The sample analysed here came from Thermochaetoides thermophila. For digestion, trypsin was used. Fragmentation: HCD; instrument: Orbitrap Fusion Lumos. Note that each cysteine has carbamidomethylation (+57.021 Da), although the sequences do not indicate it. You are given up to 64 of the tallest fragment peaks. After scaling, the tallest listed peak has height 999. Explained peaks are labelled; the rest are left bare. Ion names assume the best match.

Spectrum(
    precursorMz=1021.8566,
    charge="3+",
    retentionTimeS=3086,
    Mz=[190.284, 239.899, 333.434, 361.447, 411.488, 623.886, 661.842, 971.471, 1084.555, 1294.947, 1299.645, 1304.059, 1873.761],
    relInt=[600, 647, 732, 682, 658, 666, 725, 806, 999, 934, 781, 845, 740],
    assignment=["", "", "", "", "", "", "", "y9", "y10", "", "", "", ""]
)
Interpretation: APANLPSIFNPTSADIEQLLAAQCHIGSK
Assignment confidence: low, 60%
Precursor neutral mass: 3062.548 Da